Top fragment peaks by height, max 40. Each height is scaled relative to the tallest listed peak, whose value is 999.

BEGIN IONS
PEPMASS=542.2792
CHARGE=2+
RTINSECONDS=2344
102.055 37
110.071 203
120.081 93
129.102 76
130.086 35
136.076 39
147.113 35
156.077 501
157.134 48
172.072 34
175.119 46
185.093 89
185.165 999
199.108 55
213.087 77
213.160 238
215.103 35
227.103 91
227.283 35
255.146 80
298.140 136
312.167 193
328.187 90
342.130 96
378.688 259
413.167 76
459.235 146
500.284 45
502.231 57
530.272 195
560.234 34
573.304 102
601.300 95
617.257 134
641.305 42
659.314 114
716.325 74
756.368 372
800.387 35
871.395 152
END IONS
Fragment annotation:
* 156.08 = y1 +H
* 255.15 = y2 +V
* 312.17 = y3 +G
* 459.24 = y4 +F
* 530.27 = y5 +A
* 659.31 = y6 +E
* 756.37 = y7 +P
* 378.69 = y7^2
* 871.40 = y8 +D
* 213.16 = b2 +LV
* 328.19 = b3 +D
* 641.31 = y6-18
* 185.17 = a2
* 185.09 = DP-28 internal
* 199.11 = PE-28 internal
* 213.09 = DP internal
* 215.10 = VD internal
* 227.10 = PE internal
* 298.14 = PEA internal
* 342.13 = DPE internal
* 413.17 = DPEA internal
* 502.23 = PEAFG internal
* 601.30 = PEAFGV internal
* 102.06 = immonium E
* 110.07 = immonium H
* 120.08 = immonium F
Likeliest peptide: LVDPEAFGVH [near certain, 99%]
Mods: none; Formula: C50H74N12O15; Calculated mass: 1082.5397 Da; Error: +3.9 ppm; Share of listed intensity explained: 85%; Bonds covered: 8 of 9; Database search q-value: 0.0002; Measured neutral mass: 1082.544 Da; Cleavage: one end was not made by the enzyme

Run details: The enzyme used for digestion was trypsin. Which fragmentation method? HCD.